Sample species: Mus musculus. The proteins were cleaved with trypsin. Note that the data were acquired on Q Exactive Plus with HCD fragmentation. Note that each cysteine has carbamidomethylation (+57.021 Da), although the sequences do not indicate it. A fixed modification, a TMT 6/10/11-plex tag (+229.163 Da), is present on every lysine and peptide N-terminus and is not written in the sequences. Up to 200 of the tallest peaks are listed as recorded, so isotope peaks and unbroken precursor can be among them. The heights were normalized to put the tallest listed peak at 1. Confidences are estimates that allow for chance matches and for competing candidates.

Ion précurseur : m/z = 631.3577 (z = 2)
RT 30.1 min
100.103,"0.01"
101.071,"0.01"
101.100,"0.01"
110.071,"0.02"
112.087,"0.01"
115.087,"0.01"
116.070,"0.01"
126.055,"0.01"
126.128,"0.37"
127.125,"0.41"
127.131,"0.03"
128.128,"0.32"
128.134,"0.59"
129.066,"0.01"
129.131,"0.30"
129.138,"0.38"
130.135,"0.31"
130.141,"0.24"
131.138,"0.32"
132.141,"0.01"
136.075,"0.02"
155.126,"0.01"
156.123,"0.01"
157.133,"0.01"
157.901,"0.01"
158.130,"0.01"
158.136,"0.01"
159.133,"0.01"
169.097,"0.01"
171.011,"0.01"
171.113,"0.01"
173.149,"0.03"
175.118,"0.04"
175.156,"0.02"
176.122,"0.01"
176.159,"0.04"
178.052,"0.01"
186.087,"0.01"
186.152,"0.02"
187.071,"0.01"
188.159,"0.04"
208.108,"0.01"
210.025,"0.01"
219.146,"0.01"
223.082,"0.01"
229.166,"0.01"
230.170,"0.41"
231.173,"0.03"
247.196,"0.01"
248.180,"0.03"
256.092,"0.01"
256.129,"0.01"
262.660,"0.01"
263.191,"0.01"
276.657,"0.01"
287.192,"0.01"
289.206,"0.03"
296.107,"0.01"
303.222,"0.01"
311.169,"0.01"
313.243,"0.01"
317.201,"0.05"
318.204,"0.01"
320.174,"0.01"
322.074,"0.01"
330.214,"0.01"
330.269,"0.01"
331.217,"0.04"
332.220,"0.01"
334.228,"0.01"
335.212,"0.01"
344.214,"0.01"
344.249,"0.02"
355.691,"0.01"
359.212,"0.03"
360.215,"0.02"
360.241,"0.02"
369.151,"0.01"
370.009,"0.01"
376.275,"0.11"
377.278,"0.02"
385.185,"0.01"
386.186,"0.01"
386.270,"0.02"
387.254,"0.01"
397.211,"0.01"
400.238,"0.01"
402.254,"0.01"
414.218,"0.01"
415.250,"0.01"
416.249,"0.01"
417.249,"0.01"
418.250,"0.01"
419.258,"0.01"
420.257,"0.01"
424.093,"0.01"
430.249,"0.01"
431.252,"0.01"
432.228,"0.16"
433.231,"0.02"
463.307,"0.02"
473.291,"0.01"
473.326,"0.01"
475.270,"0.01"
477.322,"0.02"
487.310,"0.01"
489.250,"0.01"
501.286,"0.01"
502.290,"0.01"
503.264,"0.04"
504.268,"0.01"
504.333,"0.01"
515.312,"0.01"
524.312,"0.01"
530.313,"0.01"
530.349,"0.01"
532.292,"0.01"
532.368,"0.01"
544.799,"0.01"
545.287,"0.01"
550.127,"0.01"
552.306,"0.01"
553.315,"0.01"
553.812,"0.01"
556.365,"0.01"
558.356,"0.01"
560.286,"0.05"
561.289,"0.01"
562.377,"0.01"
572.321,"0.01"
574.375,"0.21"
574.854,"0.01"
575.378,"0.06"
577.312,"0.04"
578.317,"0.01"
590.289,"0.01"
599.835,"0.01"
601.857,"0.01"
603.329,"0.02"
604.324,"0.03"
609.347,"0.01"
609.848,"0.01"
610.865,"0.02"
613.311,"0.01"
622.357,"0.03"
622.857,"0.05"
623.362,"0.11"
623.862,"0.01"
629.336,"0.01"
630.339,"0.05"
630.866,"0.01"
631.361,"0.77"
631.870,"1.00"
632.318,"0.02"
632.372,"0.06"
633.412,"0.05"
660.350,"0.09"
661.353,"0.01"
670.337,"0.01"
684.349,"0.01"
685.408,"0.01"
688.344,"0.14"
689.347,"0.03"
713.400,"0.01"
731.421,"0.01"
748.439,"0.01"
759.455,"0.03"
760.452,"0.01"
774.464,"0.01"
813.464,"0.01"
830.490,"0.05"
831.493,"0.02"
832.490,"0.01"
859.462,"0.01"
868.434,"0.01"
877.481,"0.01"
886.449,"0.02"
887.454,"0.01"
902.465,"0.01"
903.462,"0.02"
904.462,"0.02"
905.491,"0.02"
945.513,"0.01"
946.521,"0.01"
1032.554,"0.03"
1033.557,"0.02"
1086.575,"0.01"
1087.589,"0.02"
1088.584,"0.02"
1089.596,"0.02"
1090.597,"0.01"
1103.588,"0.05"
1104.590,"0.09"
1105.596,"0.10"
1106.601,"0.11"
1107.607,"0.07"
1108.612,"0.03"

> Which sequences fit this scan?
{"SDAGQPTK": 0.99}

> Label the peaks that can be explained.
101.071: imm. Q; 126.128: reporter ion; 127.125: reporter ion; 127.131: reporter ion; 128.128: reporter ion; 128.134: reporter ion; 129.131: reporter ion; 129.138: reporter ion; 130.135: reporter ion; 130.141: reporter ion; 131.138: reporter ion; 132.141: reporter ion M+1; 230.170: tag ion; 231.173: tag ion M+1; 289.206: a1; 317.201: b1; 318.204: b1 M+1; 376.275: y1; 377.278: y1 M+1; 414.218: b2-H2O; 432.228: b2; 433.231: b2 M+1; 475.270: a3; 477.322: y2; 503.264: b3; 504.268: b3 M+1; 532.292: a4; 556.365: y3-H2O; 560.286: b4; 561.289: b4 M+1; 574.375: y3; 575.378: y3 M+1; 622.357: precursor-H2O 2+; 631.361: precursor 2+; 660.350: a5; 661.353: a5 M+1; 670.337: b5-H2O; 685.408: y4-NH3; 688.344: b5; 689.347: b5 M+1; 759.455: y5; 760.452: y5 M+1; 813.464: y6-NH3; 830.490: y6; 831.493: y6 M+1; 832.490: y6 M+2; 868.434: b7-H2O; 886.449: b7; 887.454: b7 M+1; 945.513: y7; 946.521: y7 M+1

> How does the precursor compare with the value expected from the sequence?
The calculated m/z equals 631.3613; accordingly, the error equals -5.6 ppm.

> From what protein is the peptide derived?
Serine/threonine-protein kinase WNK1 (Wnk1, P83741), residues 1930 to 1937.

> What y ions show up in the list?
y1, y2, y3, y5, y6 and y7.